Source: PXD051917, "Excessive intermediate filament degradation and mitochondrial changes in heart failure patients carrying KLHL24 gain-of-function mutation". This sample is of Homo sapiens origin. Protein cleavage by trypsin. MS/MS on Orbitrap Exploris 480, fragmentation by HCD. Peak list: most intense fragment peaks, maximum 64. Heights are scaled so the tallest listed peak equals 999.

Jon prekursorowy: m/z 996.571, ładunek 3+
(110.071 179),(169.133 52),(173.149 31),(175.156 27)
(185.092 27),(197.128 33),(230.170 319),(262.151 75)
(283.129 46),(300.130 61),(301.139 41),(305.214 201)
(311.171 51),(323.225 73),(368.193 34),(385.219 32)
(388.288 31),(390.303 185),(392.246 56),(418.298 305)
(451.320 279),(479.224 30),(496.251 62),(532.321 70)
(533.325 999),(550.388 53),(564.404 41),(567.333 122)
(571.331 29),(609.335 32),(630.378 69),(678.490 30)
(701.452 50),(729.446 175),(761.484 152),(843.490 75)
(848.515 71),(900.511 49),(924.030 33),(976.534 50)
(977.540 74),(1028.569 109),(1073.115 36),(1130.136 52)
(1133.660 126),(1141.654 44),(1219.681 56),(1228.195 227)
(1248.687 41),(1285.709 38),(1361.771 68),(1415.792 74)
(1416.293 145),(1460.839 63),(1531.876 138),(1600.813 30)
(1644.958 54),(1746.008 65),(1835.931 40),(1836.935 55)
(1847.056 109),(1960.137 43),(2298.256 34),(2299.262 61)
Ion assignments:
451.320: y(1) +K[TMTpro]
550.388: y(2) +V
761.484: y(4) +PN
848.515: y(5) +S
1133.660: y(7) +RE
567.333: y(7)²⁺
1248.687: y(8) +D
1361.771: y(9) +L
1460.839: y(10) +V
1531.876: y(11) +A
1644.958: y(12) +I
1746.008: y(13) +T
1847.056: y(14) +T
924.030: y(14)²⁺
1960.137: y(15) +I
1073.115: y(17)²⁺ +GQ
1130.136: y(18)²⁺ +N
1228.195: y(20)²⁺ +PV
1285.709: y(21)²⁺ +D
418.298: b(1) +[TMTpro]-I
533.325: b(2) +D
630.378: b(3) +P
729.446: b(4) +V
843.490: b(5) +N
900.511: b(6) +G
1028.569: b(7) +Q
1141.654: b(8) +I
390.303: a(1)
701.452: a(4)
169.133: internal PV-CO
185.092: internal SP
197.128: internal PV
300.130: internal NGQ
311.171: internal PVN
368.193: internal PVNG
385.219: internal LDR
496.251: internal PVNGQ
609.335: internal PVNGQI
305.214: whole tag
Peptide matches:
  [TMTpro]-IDPVNGQITTIAVLDRESPNVK[TMTpro] | 99%
Modifications: a TMTpro tag on the N-terminus and a TMTpro tag on K22
Chemical formula: C119[13C]14H225N31[15N]4O41
Theoretical neutral mass: 2986.6948 Da
Intensity explained: 72%
Bonds covered: 19 of 21
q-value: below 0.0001
Protein: Cadherin-2 (CDH2, P19022)
Location: 546-567
Species: Homo sapiens
Measured neutral mass: 2986.691 Da